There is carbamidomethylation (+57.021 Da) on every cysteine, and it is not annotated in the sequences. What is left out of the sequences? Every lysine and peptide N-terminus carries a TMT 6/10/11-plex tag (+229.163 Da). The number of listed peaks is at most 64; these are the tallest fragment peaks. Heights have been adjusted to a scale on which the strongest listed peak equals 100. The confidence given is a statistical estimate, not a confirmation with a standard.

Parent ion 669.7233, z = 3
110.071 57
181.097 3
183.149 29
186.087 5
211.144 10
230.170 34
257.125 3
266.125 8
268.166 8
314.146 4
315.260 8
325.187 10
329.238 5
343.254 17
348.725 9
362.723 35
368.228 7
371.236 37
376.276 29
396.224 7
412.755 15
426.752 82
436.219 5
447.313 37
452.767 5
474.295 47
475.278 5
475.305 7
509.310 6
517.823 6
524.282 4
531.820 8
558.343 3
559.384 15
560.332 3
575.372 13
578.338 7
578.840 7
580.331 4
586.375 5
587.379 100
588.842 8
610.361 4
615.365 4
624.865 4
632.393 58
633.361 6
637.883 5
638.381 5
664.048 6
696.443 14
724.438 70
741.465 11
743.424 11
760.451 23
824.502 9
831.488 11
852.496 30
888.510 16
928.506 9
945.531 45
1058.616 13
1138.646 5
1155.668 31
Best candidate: IMIHQPLGGAQGQAK
ID confidence: 99%
Alternatives: none
PTMs: only the fixed ones; Theoretical neutral mass: 2006.1501 Da; Matched intensity: 88%; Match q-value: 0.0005; Species: Synechococcus elongatus; Measured neutral mass: 2006.148 Da
Assigned peaks: H immonium 110.07; internal PL-CO 183.15; internal QG 186.09; internal PL 211.14; intact tag 230.17; internal GAQ 257.13; internal HQ 266.13; internal PLG 268.17; internal QGQ 314.15; a1 315.26; internal PLGG 325.19; b1 343.25; b4 2+ 362.72; y1 376.28; internal QPLG 396.22; b5 2+ 426.75; y2 447.31; b2 474.30; b6 2+ 475.28; b2 M+1 475.31; internal PLGGAQ 524.28; b7 2+ 531.82; y3-NH3 558.34; a3 559.38; b8 2+ 560.33; y3 575.37; y10 2+ 578.34; y10 2+ M+1 578.84; b9-NH3 2+ 580.33; b3 587.38; b9 2+ 588.84; y4-NH3 615.37; y4 632.39; parent-NH3 3+ 664.05; a4 696.44; b4 724.44; y5-NH3 743.42; y5 760.45; a5 824.50; y6 831.49; b5 852.50; y7 888.51; y8-NH3 928.51; y8 945.53; y9 1058.62; y10-NH3 1138.65; y10 1155.67

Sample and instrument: The biological material was derived from Synechococcus elongatus PCC 7942 = FACHB-805. The sample: strain: PCC 7942; time: dusk; extract: insoluble pellet fraction. The digesting enzyme was trypsin. Instrument: Orbitrap Fusion Lumos (fragmentation by HCD).